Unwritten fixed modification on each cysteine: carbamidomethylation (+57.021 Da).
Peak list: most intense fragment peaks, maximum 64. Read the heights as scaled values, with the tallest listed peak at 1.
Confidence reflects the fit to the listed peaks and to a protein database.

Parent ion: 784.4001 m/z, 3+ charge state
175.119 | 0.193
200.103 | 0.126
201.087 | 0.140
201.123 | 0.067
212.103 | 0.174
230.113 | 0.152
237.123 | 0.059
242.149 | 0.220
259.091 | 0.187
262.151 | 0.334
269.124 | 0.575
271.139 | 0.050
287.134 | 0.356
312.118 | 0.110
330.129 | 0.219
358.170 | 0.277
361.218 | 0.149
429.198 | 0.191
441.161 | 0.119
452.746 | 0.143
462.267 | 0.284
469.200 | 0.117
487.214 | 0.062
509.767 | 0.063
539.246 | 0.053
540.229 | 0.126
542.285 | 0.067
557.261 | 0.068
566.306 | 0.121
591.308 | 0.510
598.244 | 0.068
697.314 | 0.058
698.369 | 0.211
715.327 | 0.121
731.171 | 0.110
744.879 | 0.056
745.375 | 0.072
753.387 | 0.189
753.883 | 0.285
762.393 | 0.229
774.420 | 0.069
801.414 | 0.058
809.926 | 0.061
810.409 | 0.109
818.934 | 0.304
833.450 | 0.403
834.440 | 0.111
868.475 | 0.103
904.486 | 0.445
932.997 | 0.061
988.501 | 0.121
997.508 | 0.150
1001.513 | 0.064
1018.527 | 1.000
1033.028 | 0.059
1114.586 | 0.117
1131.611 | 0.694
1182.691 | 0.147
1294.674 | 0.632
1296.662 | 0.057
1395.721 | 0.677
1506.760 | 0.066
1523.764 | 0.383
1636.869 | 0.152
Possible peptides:
  GTQAEEVLQTYLNAK(+114.04)ETVSR [confident, 99%]
Calculated monoisotopic mass: 2350.1765 Da | Intensity explained: 90% | Backbone bonds with an ion: 17 of 19 | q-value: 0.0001 | Protein: Guanylate-binding protein 5 (Gbp5, Q8CFB4) | Stretches of unproven order: G1-Q3
Peak identities:
  175.119 y_1
  200.103 internal-QA
  201.087 internal-AE
  201.123 internal-TV
  212.103 internal-TQ-H2O
  230.113 internal-TQ
  242.149 internal-LQ
  259.091 internal-EE
  262.151 y_2
  269.124 b_3-H2O
  287.134 b_3
  312.118 internal-AEE-H2O
  330.129 internal-AEE
  358.170 b_4
  361.218 y_3
  429.198 internal-AEEV
  452.746 y_7^2+
  462.267 y_4
  469.200 b_5-H2O
  487.214 b_5
  509.767 y_8^2+
  566.306 y_9^2+
  591.308 y_5
  598.244 b_6-H2O
  697.314 b_7-H2O
  698.369 y_11^2+
  715.327 b_7
  753.387 y_12-H2O^2+
  753.883 y_12-NH3^2+
  762.393 y_12^2+
  809.926 y_13-H2O^2+
  810.409 b_8-H2O
  818.934 y_13^2+
  833.450 y_6
  868.475 y_14^2+
  904.486 y_7
  932.997 y_15^2+
  988.501 y_16-H2O^2+
  997.508 y_16^2+
  1001.513 y_8-NH3
  1018.527 y_8
  1033.028 y_17^2+
  1114.586 y_9-NH3
  1131.611 y_9
  1294.674 y_10
  1395.721 y_11
  1506.760 y_12-NH3
  1523.764 y_12
  1636.869 y_13

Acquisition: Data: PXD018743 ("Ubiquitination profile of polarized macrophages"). The biological material was derived from Mus musculus. Proteins were cut into peptides with trypsin. Instrument and fragmentation method: Q Exactive, HCD.